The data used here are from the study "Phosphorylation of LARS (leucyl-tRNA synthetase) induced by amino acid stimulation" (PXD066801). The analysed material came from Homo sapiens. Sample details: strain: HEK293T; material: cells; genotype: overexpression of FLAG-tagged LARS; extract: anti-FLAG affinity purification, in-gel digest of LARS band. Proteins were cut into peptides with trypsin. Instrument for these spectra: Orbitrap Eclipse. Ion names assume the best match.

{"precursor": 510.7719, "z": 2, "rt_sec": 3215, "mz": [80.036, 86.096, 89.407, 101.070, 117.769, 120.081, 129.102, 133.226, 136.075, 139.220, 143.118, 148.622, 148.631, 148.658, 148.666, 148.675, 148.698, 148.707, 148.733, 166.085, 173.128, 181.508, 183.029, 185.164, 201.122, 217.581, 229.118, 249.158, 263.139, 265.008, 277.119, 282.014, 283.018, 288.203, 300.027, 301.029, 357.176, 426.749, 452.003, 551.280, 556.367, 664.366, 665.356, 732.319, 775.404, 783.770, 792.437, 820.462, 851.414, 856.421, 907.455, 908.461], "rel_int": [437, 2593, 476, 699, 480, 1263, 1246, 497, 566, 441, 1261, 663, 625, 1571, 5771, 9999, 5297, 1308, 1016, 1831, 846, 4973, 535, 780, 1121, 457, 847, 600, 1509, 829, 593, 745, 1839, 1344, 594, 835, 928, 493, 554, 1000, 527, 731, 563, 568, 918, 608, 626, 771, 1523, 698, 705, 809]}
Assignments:
m/z 166.085: y1
m/z 551.280: y4
m/z 664.366: y5
m/z 907.455: y7
m/z 229.118: b2
m/z 357.176: b3
m/z 277.119: y2-H2O
m/z 775.404: y6-NH3
m/z 201.122: a2
m/z 86.096: imm. L/I
m/z 101.070: imm. Q
m/z 120.081: imm. F
m/z 908.461: y7 13C
Peptide call: LDQLKQEF (prob. 80%)
Neutral mass: 1019.529 Da